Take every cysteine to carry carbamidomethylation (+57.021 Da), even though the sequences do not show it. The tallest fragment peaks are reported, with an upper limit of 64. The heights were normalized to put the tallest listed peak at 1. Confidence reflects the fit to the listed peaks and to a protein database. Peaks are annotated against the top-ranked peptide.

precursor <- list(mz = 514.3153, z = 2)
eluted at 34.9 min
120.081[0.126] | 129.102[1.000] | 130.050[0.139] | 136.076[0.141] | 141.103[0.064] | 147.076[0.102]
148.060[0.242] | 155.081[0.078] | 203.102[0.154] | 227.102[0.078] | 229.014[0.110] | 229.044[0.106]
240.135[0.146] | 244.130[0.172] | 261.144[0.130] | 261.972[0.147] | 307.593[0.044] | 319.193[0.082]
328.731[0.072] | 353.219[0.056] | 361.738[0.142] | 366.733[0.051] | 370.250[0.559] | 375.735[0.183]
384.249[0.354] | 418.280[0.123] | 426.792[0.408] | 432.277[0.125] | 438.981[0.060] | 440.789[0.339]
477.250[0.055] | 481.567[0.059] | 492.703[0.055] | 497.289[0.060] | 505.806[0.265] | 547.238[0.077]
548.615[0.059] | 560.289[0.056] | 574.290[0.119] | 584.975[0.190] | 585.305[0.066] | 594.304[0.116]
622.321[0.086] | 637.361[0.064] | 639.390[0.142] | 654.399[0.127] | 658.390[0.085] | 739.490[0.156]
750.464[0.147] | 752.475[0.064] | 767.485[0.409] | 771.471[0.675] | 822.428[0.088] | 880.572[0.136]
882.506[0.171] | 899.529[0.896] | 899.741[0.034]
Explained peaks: 148.060 (y1 +E); 261.144 (y2 +L); 658.390 (y5 +RQL); 771.471 (y6 +L); 899.529 (y7 +Q); 654.399 (b5); 767.485 (b6 +L); 384.249 (b6++); 880.572 (b7 +L); 440.789 (b7++); 130.050 (y1-H2O); 882.506 (y7-NH3); 240.135 (b2-NH3); 353.219 (b3-NH3); 319.193 (b5-NH3++); 750.464 (b6-NH3); 375.735 (b6-NH3++); 432.277 (b7-NH3++); 739.490 (a6); 505.806 (p-NH3++)
Possible peptides:
1) KQLRQLLE - 99%
Calculated mass: 1026.6186 Da | Precursor mass error: -2.5 ppm | Explained intensity: 49% | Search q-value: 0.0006 | Organism: Homo sapiens | Precursor neutral mass: 1026.616 Da | Stretches of unproven order: R4-Q5

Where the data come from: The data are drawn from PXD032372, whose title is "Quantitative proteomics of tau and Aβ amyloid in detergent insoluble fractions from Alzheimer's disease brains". Source organism: Homo sapiens. Conditions of this sample: material: frontal cortex; clinical group: Alzheimer's disease. Proteins were digested with Lys-N. Fragmentation: HCD; instrument: Orbitrap Eclipse.